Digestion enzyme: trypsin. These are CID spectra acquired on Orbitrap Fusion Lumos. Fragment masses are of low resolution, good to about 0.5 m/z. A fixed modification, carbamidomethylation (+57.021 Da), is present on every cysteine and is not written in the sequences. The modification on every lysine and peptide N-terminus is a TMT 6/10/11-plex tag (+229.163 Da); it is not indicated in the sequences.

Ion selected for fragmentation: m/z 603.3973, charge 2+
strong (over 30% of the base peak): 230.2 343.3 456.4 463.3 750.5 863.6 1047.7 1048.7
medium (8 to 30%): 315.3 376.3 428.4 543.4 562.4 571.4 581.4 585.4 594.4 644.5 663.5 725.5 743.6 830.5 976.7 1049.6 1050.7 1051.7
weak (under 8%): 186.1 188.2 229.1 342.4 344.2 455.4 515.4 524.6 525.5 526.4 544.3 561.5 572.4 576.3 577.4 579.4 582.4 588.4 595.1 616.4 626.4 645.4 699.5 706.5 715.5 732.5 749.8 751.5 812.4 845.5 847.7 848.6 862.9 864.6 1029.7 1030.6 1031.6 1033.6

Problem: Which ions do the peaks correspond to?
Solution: y1 +K = 376.3 | y2 +S = 463.3 | y3 +V = 562.4 | y4 +T = 663.5 | y5 +S = 750.5 | y6 +I = 863.6 | b1 +L = 343.3 | b2 +I = 456.4 | b3 +S = 543.4 | b4 +T = 644.5 | b5 +V = 743.6 | b6 +S = 830.5 | y5-H2O = 732.5 | y6-H2O = 845.5 | b3-H2O = 525.5 | b4-H2O = 626.4 | b5-H2O = 725.5 | b6-H2O = 812.4 | a1 = 315.3 | a2 = 428.4 | a3 = 515.4 | a4 = 616.4 | a5 = 715.5 | precursor-H2O^2+ = 594.4 | b3-H2O isotope = 526.4 | y5 isotope = 751.5 | y6 isotope = 864.6

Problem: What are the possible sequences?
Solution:
#1 LISTVSK, confident

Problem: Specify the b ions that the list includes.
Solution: b1, b2, b3, b4, b5 and b6.

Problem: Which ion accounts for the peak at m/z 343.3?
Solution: Peak at m/z 343.3, assigned b1: the first residue (L), charge 1+.

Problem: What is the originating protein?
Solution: RRP15-like protein (RRP15, Q9Y3B9), residues 201 to 207.

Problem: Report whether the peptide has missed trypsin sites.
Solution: Missed cleavages: none.